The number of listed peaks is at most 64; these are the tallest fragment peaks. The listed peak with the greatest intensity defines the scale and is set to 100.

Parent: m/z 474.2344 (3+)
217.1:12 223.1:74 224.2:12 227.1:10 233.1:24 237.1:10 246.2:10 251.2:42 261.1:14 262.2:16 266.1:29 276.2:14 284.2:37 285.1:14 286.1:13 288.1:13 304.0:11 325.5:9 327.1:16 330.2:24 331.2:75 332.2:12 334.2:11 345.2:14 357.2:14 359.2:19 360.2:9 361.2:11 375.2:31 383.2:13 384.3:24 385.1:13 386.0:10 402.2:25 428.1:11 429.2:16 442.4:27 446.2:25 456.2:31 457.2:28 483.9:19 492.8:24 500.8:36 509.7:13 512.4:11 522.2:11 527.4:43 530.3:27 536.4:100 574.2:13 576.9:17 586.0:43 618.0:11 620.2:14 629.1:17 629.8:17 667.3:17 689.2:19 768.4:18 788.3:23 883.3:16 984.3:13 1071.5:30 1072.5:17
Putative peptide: YSVSTDTHFVHK
How sure: near certain
Close rivals: none
Modifications: none
Calculated monoisotopic mass: 1419.6783 Da
Intensity explained: 46%
Cleavages seen: 9 of 11
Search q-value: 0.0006
Taxon: Bacillus subtilis
Cleavage: one end was not made by the enzyme
Residues whose order the peaks leave open: Y1-S2, H11-K12
Identified fragments: 223.1 [a2], 233.1 [b2-H2O], 251.2 [b2], 266.1 [y2-H2O or y4++], 284.2 [y2], 327.1 [b6++], 383.2 [y3], 442.4 [y7++], 446.2 [b8++], 492.8 [y8++], 512.4 [y4-H2O], 527.4 [y9-H2O++], 530.3 [y4], 536.4 [y9++], 586.0 [y10++], 667.3 [y5], 768.4 [y6], 883.3 [y7], 984.3 [y8], 1071.5 [y9], 1072.5 [y9 iso1]

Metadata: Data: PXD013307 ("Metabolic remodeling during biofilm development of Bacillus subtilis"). The sample was taken from Bacillus subtilis subsp. subtilis NCIB 3610 = ATCC 6051 = DSM 10. Experimental condition: strain: NCIB 3610; material: pellicle biofilm cells; time: 28 h. Cleavage enzyme: trypsin. Fragmentation method: HCD. Fragment masses are of low resolution, good to about 0.5 m/z.